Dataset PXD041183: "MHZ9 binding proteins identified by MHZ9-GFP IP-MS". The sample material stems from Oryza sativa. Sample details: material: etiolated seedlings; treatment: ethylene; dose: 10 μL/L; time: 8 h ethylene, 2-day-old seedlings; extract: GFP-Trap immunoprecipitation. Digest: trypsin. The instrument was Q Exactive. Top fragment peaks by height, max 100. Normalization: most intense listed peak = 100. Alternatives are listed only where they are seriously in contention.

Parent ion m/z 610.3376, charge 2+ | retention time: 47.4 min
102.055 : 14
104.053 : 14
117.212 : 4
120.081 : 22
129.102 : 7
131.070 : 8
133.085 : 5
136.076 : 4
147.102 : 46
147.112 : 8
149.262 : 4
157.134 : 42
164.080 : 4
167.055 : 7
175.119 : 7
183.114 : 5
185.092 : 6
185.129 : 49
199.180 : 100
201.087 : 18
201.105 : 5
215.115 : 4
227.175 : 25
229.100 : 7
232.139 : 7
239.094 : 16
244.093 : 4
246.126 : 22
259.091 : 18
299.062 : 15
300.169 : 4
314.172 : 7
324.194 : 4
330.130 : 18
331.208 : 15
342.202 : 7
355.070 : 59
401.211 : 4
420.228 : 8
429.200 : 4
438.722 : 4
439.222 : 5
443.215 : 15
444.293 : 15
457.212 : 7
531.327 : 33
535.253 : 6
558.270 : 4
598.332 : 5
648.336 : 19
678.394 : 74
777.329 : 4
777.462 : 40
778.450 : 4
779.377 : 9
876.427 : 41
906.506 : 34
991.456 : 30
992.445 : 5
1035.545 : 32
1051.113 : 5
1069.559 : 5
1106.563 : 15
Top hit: LAEEVFSIVGR
Match confidence: secure, 99%
Next best: -
Modifications: none; Intensity explained: 42%; Backbone bonds with an ion: 9 of 10; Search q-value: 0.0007; Order taken from the database: L1-A2
Fragment ions:
ion	m/z
imm E	102.055
imm F	120.081
a2	157.134
y1	175.119
b2	185.129
y2-NH3	215.115
y2	232.139
b3	314.172
internal-AEE	330.130
y3	331.208
internal-AEEV	429.200
b4	443.215
y4	444.293
y5	531.327
y6	678.394
y7	777.462
y8	906.506
y9	1035.545
Likely also present: LIDPMLDC[+57.0215]LK, charge 2, m/z 609.32; its peaks: y1 147.112, b2 227.175, b3 342.202, y3 420.228, y4 535.253, y5 648.336, y6 779.377, y7 876.427, y8 991.456